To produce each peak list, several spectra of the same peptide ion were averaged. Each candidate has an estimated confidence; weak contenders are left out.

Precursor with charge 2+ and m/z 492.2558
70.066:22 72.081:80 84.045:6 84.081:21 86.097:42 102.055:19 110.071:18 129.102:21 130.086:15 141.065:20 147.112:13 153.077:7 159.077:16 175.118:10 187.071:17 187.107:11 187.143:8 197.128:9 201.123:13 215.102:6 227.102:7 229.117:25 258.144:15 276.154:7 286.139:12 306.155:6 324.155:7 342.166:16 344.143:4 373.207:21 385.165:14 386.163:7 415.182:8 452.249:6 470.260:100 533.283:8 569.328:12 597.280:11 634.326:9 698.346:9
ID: ADVEVPPEK
Match probability: 99%
Elemental formula: C43H70N10O16
Share of listed intensity explained: 73%
Cleavages seen: 7 of 8
Protein: Adipocyte enhancer-binding protein 1 (Aebp1, Q640N1)
Matched peaks:
70.066 22 imm P
72.081 80 imm V
84.045 6 imm E-H2O
84.081 21 imm K-NH3
86.097 42 unknown
102.055 19 imm E
110.071 18 unknown
129.102 21 y1-H2O+
130.086 15 y1-NH3+
141.065 20 unknown
147.112 13 y1+
153.077 7 unknown
159.077 16 a2+
175.118 10 unknown
187.071 17 b2+
187.107 11 int DV-CO
187.143 8 unknown
197.128 9 int VP
201.123 13 int VE-CO
215.102 6 int DV
227.102 7 int PE
229.117 25 int VE
258.144 15 a3+
276.154 7 y2+
286.139 12 b3+
306.155 6 unknown
324.155 7 int PPE
342.166 16 unknown
344.143 4 int DVE
373.207 21 y3+
385.165 14 unknown
386.163 7 unknown
415.182 8 b4+
452.249 6 y4-H2O+
470.260 100 y4+
533.283 8 unknown
569.328 12 y5+
597.280 11 unknown
634.326 9 unknown
698.346 9 unknown

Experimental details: The sample was taken from Mus musculus. Fragmentation was carried out by HCD.